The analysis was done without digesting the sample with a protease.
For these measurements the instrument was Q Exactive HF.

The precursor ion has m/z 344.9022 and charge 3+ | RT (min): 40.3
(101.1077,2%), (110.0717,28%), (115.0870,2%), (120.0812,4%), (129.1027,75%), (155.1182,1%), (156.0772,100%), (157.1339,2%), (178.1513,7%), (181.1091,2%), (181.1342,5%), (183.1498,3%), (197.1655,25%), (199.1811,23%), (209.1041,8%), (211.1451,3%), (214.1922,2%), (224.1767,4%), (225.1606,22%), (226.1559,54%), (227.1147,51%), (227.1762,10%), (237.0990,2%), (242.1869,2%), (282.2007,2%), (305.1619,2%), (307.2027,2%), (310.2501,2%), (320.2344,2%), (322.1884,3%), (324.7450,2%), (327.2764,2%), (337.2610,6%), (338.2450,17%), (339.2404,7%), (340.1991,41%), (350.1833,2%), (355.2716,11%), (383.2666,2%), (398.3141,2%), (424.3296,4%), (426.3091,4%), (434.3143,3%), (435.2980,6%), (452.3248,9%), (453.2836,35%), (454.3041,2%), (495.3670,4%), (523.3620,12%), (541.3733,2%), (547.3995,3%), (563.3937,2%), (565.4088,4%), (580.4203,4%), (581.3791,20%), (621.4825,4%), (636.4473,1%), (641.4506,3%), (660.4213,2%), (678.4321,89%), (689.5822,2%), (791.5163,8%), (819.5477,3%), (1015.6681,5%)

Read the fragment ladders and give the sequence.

Precursor record: m/z 344.9022 | charge 3+ | neutral mass 1031.685 Da.

y ions: C-terminus first, starting mass water plus a proton (19.018):
y1 156.0772: +137.0594 = H
y2 227.1147: +71.0375 = A
y3 340.1991: +113.0844 = L/I
y4 453.2836: +113.0845 = L/I
y5 581.3791: +128.0955 = K
y6 678.4321: +97.0530 = P
y7 791.5163: +113.0842 = L/I
Delta mass, final y ion to intact peptide (MH+): 241.18 = a gap that could be K + L/I

The b ladder begins at 1.007 (a proton) and is read from the N-terminus:
b2 242.1869: +241.1796 = a gap that could be K + L/I
b3 355.2716: +113.0847 = L/I
b4 452.3248: +97.0532 = P
b5 580.4203: +128.0955 = K

These steps get as far as [gap 241.1796]LPKLLAH, leaving the gaps open. Read L as L or I.

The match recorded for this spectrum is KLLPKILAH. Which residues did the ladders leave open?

The gap of 241.1796 is KL, calculated 241.179.
Its calculated mass is 1031.686 Da, and the precursor gives 1031.685.

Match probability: 99%
Annotation: a1 101.11, immonium H 110.07, y1 156.08, int. LP-CO 183.15, int. LL-CO 199.18, y2-H2O 209.10, int. LP 211.15, a2 214.19, b2-H2O 224.18, b2-NH3 225.16, int. PK 226.16, y2 227.11, int. LL 227.18, b2 242.19, b5-NH3(2+) 282.20, y3-H2O 322.19, a3 327.28, b3-H2O 337.26, b3-NH3 338.25, int. LPK 339.24, y3 340.20, b3 355.27, a4 424.33, int. KILA 426.31, b4-H2O 434.31, b4-NH3 435.30, b4 452.32, y4 453.28, int. PKILA 523.36, b5-NH3 563.39, b5 580.42, y5 581.38, y6 678.43, y7 791.52